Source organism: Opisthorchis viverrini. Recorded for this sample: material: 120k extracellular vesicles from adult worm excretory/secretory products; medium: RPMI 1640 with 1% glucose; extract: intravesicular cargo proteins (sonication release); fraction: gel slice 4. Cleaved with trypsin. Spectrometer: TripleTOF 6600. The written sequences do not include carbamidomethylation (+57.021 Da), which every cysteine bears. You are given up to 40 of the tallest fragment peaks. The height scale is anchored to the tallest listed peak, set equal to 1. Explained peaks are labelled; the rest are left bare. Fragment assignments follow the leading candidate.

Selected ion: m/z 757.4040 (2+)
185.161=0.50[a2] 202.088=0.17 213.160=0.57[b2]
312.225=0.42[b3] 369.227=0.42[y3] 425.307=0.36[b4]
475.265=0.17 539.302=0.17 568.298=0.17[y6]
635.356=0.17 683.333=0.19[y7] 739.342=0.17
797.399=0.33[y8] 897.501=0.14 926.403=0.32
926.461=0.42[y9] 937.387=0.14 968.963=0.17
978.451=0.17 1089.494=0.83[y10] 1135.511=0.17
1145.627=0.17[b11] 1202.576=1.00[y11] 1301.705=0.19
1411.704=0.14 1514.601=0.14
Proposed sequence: VIVLYENDAGAPPR, confident, 99%
PTMs: none
Formula: C68H108N18O21
Explained intensity: 69%
Cleavages seen: 8 of 13
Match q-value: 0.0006
Protein match: Phosphatidylinositol-4,5-bisphosphate 4-phosphatase (T265_09562, A0A074Z9S0)
Position in protein: 119-132